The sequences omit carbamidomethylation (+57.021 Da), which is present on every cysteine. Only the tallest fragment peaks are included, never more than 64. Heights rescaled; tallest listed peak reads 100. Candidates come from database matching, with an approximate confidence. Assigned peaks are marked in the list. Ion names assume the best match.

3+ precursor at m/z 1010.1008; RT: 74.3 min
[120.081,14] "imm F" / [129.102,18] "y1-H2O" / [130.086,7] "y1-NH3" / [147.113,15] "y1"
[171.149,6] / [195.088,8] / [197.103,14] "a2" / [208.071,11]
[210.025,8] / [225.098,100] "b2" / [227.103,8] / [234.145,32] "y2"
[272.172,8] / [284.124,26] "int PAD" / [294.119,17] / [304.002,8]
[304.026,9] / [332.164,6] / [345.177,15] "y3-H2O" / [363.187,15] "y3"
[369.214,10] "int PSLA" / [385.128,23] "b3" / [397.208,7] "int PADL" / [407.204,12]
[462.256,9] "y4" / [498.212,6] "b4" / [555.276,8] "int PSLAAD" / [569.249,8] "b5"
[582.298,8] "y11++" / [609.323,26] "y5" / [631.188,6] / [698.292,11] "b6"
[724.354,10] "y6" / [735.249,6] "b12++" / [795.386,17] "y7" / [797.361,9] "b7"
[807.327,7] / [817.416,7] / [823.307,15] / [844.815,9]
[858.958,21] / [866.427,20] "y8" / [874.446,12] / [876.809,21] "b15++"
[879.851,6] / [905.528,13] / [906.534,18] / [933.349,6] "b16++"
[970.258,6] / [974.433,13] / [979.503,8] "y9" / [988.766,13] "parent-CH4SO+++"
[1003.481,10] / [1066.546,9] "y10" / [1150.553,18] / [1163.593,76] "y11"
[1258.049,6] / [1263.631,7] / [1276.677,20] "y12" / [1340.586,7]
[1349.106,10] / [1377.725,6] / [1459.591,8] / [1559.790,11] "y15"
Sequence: SHCIAEVENDEM(ox)PADLPSLAADFVESK with a calcium ion in place of two protons (+37.947 Da) (unlocalised)
Estimated confidence: 90%
Not ruled out: none in contention

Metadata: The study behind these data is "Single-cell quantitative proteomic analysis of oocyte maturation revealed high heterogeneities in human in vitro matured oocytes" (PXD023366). Species of origin: Homo sapiens. The sample: material: oocyte (single cell); time: metaphase II; treatment: in vitro maturation. enzyme=trypsin. MS instrument: Q Exactive HF | fragmentation: HCD.